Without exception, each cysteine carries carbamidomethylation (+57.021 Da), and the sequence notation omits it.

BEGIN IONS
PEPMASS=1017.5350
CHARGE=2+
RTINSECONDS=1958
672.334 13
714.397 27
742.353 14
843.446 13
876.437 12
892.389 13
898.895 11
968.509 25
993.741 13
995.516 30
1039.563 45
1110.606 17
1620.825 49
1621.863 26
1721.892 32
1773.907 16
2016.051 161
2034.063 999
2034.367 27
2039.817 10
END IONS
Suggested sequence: VVNTPVNAEAPVEPLEDLK, probability 0.90
Modified residues: none; Formula: C90H148N22O31; Mass error: -6.2 ppm; Matched intensity: 78%; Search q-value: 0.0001; Protein match: Small ribosomal subunit protein mS41 (PDIGIT_LOCUS14868, A0A9W4UWJ8); Taxon: Periconia digitata; Peptide ends: one end was not made by the enzyme
Fragment ions: y6 at 714.397, y7 at 843.446, y9 at 1039.563, y10 at 1110.606, y15 at 1620.825, y16 at 1721.892, b10 at 995.516, parent at 2034.063

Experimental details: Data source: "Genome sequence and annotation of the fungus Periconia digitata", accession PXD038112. organism=Periconia digitata. Proteomic data were generated to support genome annotation of the fungus Periconia digitata, grown in several liquid media. Mycelium proteins were extracted sequentially with different buffers and analysed by LC-MS/MS. Conditions of this sample: strain: Y3 (CNCM I-4278); material: mycelium. Proteins were cut into peptides with trypsin. The measurements were made on timsTOF Pro.